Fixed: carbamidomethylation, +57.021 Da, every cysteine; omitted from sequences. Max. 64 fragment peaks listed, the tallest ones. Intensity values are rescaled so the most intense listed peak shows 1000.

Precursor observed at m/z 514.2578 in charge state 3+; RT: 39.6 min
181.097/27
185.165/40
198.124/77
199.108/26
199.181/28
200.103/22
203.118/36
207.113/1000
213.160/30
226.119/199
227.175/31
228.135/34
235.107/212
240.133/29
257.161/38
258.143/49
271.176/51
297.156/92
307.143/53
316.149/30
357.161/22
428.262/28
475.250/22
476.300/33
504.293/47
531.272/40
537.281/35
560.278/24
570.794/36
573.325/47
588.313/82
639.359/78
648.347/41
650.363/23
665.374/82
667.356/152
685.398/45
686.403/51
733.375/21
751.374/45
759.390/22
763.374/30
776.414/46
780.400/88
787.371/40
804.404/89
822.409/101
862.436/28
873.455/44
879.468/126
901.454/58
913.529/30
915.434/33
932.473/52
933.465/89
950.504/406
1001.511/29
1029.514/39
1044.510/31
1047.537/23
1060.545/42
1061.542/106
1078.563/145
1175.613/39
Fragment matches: 198.124 [int. PQ-CO] | 200.103 [int. QA] | 207.113 [a(2)+] | 226.119 [int. PQ] | 235.107 [b(2)+] | 257.161 [y(2)-H2O+] | 258.143 [y(2)-NH3+] | 297.156 [int. PQA] | 357.161 [int. MPQ] | 531.272 [y(9)-NH3++] | 588.313 [y(10)++] | 648.347 [y(5)-NH3+] | 665.374 [y(5)+] | 667.356 [int. PQAVDR] | 763.374 [y(6)-NH3+] | 780.400 [y(6)+] | 862.436 [y(7)-NH3+] | 879.468 [y(7)+] | 950.504 [y(8)+] | 1060.545 [y(9)-H2O+] | 1061.542 [y(9)-NH3+] | 1078.563 [y(9)+] | 1175.613 [y(10)+]
Top hit: SFMPQAVDRYAQK [0.99]
Calculated mass: 1539.7504 Da
Intensity explained: 65%
Bond coverage: 7 of 12
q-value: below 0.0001
Source protein: Uncharacterized protein (LMXM_34_4880, E9B716)
Taxon: Leishmania mexicana
Measured neutral mass: 1539.752 Da
Order taken from the database: S1-F2, R9-K13

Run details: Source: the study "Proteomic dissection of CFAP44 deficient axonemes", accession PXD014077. Species: Leishmania mexicana MHOM/GT/2001/U1103. Recorded for this sample: strain: MHOM/GT/2001/U1103 Cas9 T7; material: flagellar skeletons (axonemes) of promastigotes; genotype: parental (Cas9 T7); extract: detergent- and salt-insoluble flagellar skeleton fraction. The sample was digested using trypsin. Instrument and fragmentation method: Q Exactive, HCD.